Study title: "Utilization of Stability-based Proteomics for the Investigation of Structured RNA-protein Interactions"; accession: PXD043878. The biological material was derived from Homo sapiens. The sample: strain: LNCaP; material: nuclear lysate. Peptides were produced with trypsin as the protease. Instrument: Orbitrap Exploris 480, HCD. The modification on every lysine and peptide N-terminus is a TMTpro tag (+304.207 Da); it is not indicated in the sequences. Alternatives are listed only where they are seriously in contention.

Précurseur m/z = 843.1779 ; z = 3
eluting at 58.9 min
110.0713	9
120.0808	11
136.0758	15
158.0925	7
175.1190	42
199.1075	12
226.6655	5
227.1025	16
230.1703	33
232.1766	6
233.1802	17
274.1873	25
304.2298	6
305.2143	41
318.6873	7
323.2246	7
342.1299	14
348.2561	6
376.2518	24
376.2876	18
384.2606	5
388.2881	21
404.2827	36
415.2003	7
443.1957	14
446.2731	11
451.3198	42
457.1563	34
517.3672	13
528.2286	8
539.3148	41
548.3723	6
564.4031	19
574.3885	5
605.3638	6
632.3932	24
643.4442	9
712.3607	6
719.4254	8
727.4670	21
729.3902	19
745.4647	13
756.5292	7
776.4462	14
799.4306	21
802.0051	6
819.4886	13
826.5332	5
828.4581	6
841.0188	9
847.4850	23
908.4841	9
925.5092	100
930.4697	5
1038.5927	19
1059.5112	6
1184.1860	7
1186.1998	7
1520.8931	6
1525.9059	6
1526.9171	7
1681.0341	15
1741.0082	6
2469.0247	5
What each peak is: 158.0925 y1-NH3+; 175.1190 y1+; 199.1075 internal PE-CO; 227.1025 internal PE; 305.2143 tag ion; 376.2876 a1+; 404.2827 b1+; 446.2731 y4+; 517.3672 b2+; 632.3932 b3+; 643.4442 internal PIK; 712.3607 y7-NH3+; 719.4254 b4+; 729.3902 y7+; 745.4647 b9++; 756.5292 internal PIKI; 776.4462 b5+; 802.0051 b10++; 819.4886 a6+; 828.4581 y8+; 841.0188 y13++; 847.4850 b6+; 908.4841 y9-NH3+; 925.5092 y9+; 1038.5927 y10+; 1681.0341 y13+
Peptide call: VLDSGAPIKIPVGPETLGR
Conf.: confident
Mods: only the fixed ones | Precursor mass error: +3.5 ppm | Protein's organism: Homo sapiens | Measured neutral mass: 2526.512 Da | Residues the ladder does not order: P7-K9, G13-E15, T16-G18